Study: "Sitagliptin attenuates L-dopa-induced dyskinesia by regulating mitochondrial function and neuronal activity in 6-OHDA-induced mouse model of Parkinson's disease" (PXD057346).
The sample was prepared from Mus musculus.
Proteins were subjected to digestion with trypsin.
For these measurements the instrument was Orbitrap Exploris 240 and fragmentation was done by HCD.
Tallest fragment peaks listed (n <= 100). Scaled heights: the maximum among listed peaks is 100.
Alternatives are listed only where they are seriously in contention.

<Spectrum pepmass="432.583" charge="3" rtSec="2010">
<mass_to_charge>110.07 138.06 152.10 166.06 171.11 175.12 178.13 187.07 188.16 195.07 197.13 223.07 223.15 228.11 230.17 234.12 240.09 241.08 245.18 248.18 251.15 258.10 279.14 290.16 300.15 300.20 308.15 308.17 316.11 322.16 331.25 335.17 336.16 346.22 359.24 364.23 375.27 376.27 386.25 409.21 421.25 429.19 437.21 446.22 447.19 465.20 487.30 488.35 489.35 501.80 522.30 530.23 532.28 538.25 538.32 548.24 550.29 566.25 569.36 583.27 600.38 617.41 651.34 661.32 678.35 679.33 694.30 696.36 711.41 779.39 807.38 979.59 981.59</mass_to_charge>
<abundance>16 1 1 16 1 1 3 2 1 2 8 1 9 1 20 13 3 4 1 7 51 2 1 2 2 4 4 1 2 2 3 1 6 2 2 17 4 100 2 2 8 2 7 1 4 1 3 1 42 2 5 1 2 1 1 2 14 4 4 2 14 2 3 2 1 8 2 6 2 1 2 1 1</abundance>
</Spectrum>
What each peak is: 376.27: y1 | 251.15: b2 | 489.35: y2 | 230.17: intact tag | 364.23: b3 | 110.07: Imm-H | 550.29: b5 | 600.38: y3-17 | 223.15: a2 | 421.25: b4 | 679.33: b6 | 437.21: int. HLGE | 522.30: a5 | 240.09: int. EQ-18 | 651.34: a6 | 617.41: y3 | 300.15: int. LGE | 661.32: b6-18 | 807.38: b7 | 359.24: y1-17 | 429.19: int. LGEE | 532.28: b5-18 | 316.11: int. GEE | 187.07: int. GE | 346.22: b3-18 | 258.10: int. EQ | 308.17: int. HLG | 171.11: int. LG | 779.39: a7 | 245.18: y2(2+)
Peptide call: IHLGEEQLK[TMT6plex] (prob. 0.99)
Calculated monoisotopic mass: 1294.7448 Da | Bond coverage: 7 of 8 | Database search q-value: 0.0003 | Source protein: Protein Shroom2 (Shroom2, A2ALU4) | Position in protein: 1461-1469 | Precursor neutral mass: 1294.727 Da | Residues whose order the peaks leave open: I1-H2